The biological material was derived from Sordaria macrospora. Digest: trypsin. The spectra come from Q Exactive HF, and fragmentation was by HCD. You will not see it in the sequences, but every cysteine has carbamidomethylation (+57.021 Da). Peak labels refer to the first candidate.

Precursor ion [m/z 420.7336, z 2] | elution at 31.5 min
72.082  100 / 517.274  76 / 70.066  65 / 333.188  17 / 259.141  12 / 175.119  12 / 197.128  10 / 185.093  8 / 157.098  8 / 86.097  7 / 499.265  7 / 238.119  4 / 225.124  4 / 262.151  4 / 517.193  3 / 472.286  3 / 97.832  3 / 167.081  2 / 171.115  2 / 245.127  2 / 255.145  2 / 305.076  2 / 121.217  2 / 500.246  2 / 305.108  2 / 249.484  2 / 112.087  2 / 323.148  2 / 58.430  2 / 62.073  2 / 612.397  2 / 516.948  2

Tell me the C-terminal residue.
R = arginine.

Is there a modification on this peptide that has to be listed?
The answer is yes: cyclisation to pyroglutamate on the N-terminus.

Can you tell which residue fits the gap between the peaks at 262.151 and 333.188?
They sit 71.037 apart, and that matches alanine (A) (residue mass 71.037).

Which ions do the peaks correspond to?
70.066 is imm(P); 72.082 is imm(V); 86.097 is imm(L/I); 112.087 is imm(R-NH3); 157.098 is internal-PS-CO; 167.081 is internal-PS-H2O; 175.119 is y1; 185.093 is internal-PS; 197.128 is a2; 225.124 is b2; 245.127 is y2-NH3; 259.141 is y5^2+; 262.151 is y2; 333.188 is y3; 499.265 is y5-H2O; 500.246 is y5-NH3; 517.274 is y5

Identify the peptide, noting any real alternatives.
(-17.03)-QLVPSASR - 0.98

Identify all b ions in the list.
b2.